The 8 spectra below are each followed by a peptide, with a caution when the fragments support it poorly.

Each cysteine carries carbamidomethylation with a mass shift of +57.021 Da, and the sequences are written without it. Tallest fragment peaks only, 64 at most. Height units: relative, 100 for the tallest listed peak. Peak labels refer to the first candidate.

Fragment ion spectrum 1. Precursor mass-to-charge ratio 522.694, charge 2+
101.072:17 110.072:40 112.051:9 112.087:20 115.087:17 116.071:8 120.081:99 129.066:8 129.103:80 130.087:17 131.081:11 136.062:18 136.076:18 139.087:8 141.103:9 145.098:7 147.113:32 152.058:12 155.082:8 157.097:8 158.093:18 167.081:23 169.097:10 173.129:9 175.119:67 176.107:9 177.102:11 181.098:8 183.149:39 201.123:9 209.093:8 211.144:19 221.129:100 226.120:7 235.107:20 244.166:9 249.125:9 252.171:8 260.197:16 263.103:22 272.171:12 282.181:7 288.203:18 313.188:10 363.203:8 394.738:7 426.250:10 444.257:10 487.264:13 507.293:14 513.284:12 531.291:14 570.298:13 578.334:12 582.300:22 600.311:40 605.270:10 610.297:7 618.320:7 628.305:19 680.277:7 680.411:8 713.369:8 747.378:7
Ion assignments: y1 +R at 175.119; y2 +L at 288.203; y1-17 at 158.093; y4-98 at 444.257; y4-17^2+ at 263.103; y5-98 at 531.291; y6-98 at 618.320; R-17 immonium at 112.087; F immonium at 120.081
Top hit: T[Phospho]FSSS[Phospho]SLR
Chance of being right: 35%
Lower-ranked matches: T[Phospho]FSSSS[Phospho]LR (prob. 25%); T[Phospho]FSS[Phospho]SSLR (prob. 10%); TFS[Phospho]SSS[Phospho]LR (prob. 10%); other (prob. 20%)

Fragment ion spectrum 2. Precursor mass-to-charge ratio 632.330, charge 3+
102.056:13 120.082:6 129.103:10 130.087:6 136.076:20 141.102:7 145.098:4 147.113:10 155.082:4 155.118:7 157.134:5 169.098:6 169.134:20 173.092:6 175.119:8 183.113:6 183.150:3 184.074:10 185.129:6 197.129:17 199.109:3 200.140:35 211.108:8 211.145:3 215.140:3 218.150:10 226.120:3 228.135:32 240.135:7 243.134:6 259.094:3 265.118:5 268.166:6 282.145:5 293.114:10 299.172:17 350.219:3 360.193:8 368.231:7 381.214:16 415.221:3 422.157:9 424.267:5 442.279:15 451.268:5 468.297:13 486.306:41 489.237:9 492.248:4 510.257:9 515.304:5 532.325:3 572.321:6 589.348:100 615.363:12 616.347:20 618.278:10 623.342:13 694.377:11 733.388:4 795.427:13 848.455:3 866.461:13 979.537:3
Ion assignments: y1 +K at 147.113; y2 +A at 218.150; y3 +Y at 381.214; y4 +E at 510.257; y5 +L at 623.342; y6 +A at 694.377; y7 +T at 795.427; y8 +A at 866.461; b2 +NL at 228.135; b3 +A at 299.172; y1-18 at 129.103; y1-17 at 130.087; y4-18 at 492.248; y8-18 at 848.455; b2-17 at 211.108; b3-17 at 282.145; a2 at 200.140; int APV at 268.166; int PVY at 360.193; int ELAT at 415.221; int YEE at 422.157; int PVYE at 489.237; int PVYEE at 618.278; E immonium at 102.056; Y immonium at 136.076
Top hit: NLAPVYEELATALEYAK
Chance of being right: 99%

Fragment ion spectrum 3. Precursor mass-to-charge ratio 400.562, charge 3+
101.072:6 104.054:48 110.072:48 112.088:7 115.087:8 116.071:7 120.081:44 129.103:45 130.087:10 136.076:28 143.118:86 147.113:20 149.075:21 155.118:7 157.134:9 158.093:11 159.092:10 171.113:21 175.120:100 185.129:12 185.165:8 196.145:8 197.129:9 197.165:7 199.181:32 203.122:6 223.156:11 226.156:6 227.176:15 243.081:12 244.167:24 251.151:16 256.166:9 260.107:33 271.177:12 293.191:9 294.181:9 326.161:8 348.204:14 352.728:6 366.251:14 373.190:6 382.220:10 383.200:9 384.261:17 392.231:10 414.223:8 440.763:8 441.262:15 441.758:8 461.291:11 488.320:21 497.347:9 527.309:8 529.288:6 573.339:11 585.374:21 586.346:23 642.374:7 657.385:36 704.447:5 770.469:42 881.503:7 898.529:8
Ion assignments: y1 +K at 147.113; y2 +P at 244.167; y4 +WR at 586.346; y5 +A at 657.385; y6 +L at 770.469; y7 +Q at 898.529; b2 +AV at 171.113; y1-18 at 129.103; y1-17 at 130.087; y2-18 at 226.156; y7-17 at 881.503; a2 at 143.118; int MQL at 373.190; int AWR at 414.223; int LAWR at 527.309; Q immonium at 101.072; M immonium at 104.054; R-17 immonium at 112.088; W immonium at 159.092
Top hit: AVMQLAWRPK
Chance of being right: 99%

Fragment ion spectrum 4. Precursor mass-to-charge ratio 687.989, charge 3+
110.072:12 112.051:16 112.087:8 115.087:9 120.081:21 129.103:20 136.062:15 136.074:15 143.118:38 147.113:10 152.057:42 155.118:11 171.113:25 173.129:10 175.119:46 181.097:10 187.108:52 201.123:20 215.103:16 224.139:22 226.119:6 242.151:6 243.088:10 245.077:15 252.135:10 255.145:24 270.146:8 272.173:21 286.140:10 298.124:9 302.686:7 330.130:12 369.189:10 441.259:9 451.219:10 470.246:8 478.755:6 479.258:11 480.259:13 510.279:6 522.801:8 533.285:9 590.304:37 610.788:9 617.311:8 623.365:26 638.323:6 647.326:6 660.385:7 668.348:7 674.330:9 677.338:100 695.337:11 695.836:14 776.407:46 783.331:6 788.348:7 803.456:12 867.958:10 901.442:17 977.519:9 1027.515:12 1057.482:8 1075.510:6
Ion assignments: y1 +R at 175.119; y2 +P at 272.173; y4 +FN at 533.285; y5 +G at 590.304; y6 +S at 677.338; y7 +V at 776.407; b2 +LG at 171.113; b5 +GGR at 441.259; y2-17 at 255.145; y3-17 at 369.189; b7-98 at 623.365; b9-98^2+ at 451.219; a2 at 143.118; int SI-28 at 173.129; int VS at 187.108; int SI at 201.123; R-17 immonium at 112.087; F immonium at 120.081
Top hit: LGGGRIS[Phospho]PT[Phospho]SSIVSGFNPR
Chance of being right: 60%
Lower-ranked matches: LGGGRIS[Phospho]PTS[Phospho]SIVSGFNPR (prob. 20%); LGGGRIS[Phospho]PTSS[Phospho]IVSGFNPR (prob. 15%)

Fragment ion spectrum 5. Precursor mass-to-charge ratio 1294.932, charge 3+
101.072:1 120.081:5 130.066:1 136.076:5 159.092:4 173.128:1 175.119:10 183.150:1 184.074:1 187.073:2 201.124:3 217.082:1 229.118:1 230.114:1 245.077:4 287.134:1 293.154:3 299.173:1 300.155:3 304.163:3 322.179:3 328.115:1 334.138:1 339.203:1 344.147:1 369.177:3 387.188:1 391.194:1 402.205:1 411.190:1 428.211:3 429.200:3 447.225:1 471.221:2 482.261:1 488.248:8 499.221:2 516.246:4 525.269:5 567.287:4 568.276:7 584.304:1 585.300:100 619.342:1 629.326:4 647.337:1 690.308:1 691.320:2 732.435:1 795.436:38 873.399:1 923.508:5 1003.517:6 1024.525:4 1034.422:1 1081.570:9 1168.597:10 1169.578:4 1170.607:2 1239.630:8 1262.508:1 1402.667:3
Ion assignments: y1 +R at 175.119; y2 +E at 304.163; y3 +S at 391.194; y4 +P at 488.248; y5 +P at 585.300; y5^2+ at 293.154; y7 +PL at 795.436; y10 +GTQ at 1081.570; y11 +S at 1168.597; y12 +A at 1239.630; b2 +LS at 201.124; b6 at 647.337; b9 +LNE at 1003.517; y2-17 at 287.134; y4-17 at 471.221; y5-18 at 567.287; y5-17 at 568.276; b5-18 at 482.261; b6-18 at 629.326; b11-18 at 1169.578; a2 at 173.128; a6 at 619.342; int GE at 187.073; int DT at 217.082; int EV at 229.118; int TQ at 230.114; int DE at 245.077; int LGE at 300.155; int GEF at 334.138; int QPL at 339.203; int DEV at 344.147; int SLGE at 387.188; int PPSE at 411.190; int LGEF at 447.225; Q immonium at 101.072; F immonium at 120.081; Y immonium at 136.076; W immonium at 159.092
Top hit: LSLGEFLNEPSFGGSWADEVEDTYASGTQPLPPSER
Chance of being right: 90%

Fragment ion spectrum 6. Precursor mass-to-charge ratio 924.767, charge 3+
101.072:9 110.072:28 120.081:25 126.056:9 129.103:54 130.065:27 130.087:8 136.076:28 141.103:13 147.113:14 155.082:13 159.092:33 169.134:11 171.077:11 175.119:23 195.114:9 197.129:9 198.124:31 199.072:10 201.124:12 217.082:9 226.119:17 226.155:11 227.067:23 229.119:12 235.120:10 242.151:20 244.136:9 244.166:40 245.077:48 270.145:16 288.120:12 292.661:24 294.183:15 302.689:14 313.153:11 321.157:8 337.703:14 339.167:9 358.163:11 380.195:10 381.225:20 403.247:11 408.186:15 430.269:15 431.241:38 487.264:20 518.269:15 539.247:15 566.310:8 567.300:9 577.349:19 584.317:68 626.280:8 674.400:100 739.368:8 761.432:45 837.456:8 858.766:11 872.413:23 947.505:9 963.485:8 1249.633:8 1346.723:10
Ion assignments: y1 +K at 147.113; y2 +P at 244.166; y3 +H at 381.225; y5 +PV at 577.349; y6 +P at 674.400; y6^2+ at 337.703; y7 +S at 761.432; y8 +W at 947.505; y1-18 at 129.103; y1-17 at 130.087; y2-18 at 226.155; b2-98 at 171.077; b3-98 at 270.145; int SAE at 288.120; int PPV at 294.183; int PPVH at 431.241; H immonium at 110.072; W immonium at 159.092
Top hit: TS[Phospho]VSAESLKPVTDNSDNWSPPVHPK
Chance of being right: 40%
Lower-ranked matches: TSVS[Phospho]AESLKPVTDNSDNWSPPVHPK (prob. 10%); T[Phospho]SVSAESLKPVTDNSDNWSPPVHPK (prob. 10%); TSVSAESLKPVTDNS[Phospho]DNWSPPVHPK (prob. 10%); other (prob. 30%)

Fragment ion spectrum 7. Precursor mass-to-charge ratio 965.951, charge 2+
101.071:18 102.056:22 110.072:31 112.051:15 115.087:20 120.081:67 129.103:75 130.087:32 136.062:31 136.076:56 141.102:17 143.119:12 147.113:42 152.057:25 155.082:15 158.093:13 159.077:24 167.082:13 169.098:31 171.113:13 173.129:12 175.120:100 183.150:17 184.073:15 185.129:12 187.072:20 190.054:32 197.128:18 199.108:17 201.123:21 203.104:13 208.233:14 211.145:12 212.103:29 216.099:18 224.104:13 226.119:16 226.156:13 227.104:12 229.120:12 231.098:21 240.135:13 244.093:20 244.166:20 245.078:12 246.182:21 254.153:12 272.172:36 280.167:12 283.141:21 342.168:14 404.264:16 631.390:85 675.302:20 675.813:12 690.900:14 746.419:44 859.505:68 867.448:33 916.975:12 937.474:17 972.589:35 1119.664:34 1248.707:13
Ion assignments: y1 +R at 175.120; y3 +TK at 404.264; y6 +GGI at 631.390; y7 +D at 746.419; y8 +L at 859.505; y9 +I at 972.589; y10 +F at 1119.664; y11 +E at 1248.707; b2 +DA at 187.072; y1-17 at 158.093; a2 at 159.077; E immonium at 102.056; F immonium at 120.081
Top hit: DANNST[Phospho]EFILDGGITKR
Chance of being right: 55%
Lower-ranked matches: DANNS[Phospho]TEFILDGGITKR (prob. 40%)

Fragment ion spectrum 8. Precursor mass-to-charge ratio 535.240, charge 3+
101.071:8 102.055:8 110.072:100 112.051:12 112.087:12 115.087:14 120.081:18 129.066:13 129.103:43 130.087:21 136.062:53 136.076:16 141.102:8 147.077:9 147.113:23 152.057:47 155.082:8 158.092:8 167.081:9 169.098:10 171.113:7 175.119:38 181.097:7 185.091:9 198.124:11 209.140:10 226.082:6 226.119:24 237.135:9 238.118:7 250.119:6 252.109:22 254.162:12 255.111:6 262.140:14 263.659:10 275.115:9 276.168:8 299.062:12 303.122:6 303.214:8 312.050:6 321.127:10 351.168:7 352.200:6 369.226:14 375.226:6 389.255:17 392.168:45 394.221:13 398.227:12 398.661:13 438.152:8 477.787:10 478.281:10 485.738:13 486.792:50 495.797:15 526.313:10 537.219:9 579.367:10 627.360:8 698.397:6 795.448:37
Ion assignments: y1 +R at 175.119; y2 +T at 276.168; y3 +L at 389.255; y4 +H at 526.313; y4^2+ at 263.659; y5 +T at 627.360; y6 +A at 698.397; y7 +P at 795.448; y7^2+ at 398.227; y1-17 at 158.092; a2 at 147.077; int THL at 352.200; H immonium at 110.072; R-17 immonium at 112.087
Top hit: SSS[Phospho]ACHVPATHLTR
Chance of being right: 35%
Lower-ranked matches: S[Phospho]SSACHVPATHLTR (prob. 35%); SS[Phospho]SACHVPATHLTR (prob. 30%)

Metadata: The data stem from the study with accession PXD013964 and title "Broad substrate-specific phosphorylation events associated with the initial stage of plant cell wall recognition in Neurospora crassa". In terms of species, the sample is from Neurospora crassa. Enzyme used for proteolysis: trypsin. Acquisition was done on Q Exactive.